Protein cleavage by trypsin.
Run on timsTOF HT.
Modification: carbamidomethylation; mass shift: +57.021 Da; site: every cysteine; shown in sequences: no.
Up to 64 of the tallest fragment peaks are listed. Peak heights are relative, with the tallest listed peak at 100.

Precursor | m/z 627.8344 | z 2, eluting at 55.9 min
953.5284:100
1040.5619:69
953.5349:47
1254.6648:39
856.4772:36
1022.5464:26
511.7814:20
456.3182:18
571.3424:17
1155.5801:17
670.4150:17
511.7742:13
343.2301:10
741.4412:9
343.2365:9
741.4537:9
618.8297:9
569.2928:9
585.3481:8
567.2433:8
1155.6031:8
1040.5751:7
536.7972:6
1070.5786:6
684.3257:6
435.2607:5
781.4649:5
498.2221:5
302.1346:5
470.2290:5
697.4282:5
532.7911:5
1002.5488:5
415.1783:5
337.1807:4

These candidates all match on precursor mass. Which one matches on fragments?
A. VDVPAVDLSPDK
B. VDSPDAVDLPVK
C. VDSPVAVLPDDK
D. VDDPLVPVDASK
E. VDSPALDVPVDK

Answer: B
b and y ions matched to peaks: 2 for A, 11 for B, 6 for C, 2 for D and 6 for E.

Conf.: almost certain, 99%
Explained peaks: 302.1346: b3, 343.2365: y3, 456.3182: y4, 498.2221: int(PDAVD), 511.7814: y10-H2O²⁺, 567.2433: b6-H2O, 569.2928: y11-H2O²⁺, 571.3424: y5, 618.8297: parent-H2O²⁺, 670.4150: y6, 684.3257: b7, 741.4537: y7, 856.4772: y8, 953.5284: y9, 1022.5464: y10-H2O, 1040.5619: y10, 1155.5801: y11, 1254.6648: parent